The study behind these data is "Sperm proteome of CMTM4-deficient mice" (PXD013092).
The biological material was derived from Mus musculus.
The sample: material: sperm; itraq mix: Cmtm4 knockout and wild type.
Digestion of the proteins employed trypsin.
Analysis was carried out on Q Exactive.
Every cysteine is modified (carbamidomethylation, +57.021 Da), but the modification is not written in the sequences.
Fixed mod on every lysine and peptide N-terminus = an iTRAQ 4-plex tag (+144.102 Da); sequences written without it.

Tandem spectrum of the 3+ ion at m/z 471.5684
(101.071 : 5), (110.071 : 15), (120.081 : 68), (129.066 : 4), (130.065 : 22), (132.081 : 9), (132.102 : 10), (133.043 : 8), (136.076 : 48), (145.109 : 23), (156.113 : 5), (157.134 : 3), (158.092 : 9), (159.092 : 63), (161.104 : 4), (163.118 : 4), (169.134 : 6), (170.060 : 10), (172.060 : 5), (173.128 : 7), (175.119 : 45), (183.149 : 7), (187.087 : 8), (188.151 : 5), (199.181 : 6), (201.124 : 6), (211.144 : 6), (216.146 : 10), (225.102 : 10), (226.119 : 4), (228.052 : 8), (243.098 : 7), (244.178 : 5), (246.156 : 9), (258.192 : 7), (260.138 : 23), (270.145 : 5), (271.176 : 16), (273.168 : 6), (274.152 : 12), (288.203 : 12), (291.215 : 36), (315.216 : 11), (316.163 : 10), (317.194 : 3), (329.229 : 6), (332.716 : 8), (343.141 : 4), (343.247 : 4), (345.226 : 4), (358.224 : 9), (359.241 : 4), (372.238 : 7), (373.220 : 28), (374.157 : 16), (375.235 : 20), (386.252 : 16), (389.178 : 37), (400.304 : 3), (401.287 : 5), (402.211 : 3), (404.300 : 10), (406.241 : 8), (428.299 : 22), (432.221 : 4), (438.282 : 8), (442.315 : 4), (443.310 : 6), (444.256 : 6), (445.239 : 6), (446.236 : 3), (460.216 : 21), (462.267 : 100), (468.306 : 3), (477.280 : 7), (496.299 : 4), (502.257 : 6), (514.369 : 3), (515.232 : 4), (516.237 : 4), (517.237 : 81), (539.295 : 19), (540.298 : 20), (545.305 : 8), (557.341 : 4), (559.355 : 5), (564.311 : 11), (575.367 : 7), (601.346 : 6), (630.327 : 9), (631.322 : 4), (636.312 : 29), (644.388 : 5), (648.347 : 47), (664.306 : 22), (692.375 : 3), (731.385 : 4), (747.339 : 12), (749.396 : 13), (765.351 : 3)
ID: EDAGFTWSSLR
Reliability: 99%
Elemental formula: C60[13C]3H93N16[15N]O20 | Explained intensity: 53% | Protein: Lactotransferrin (Ltf, P08071) | Taxon: Mus musculus | Precursor neutral mass: 1411.683 Da | Order not shown by the fragments: none
Explained peaks:
462.267 y4
517.237 b4
120.081 F immonium
159.092 W immonium
648.347 y5
175.119 y1
389.178 b2
636.312 a5
145.109 cleaved tag
664.306 b5
460.216 b3
375.235 y3
271.176 y2-NH3
749.396 y6
747.339 b6-H2O
288.203 y2
274.152 b1
316.163 y5-NH3++
246.156 a1
158.092 y1-NH3
173.128 SL-CO internal
445.239 y4-NH3
444.256 y4-H2O
201.124 SL internal
101.071 AG-CO internal
129.066 AG internal
432.221 a3
731.385 y6-H2O
631.322 y5-NH3
765.351 b6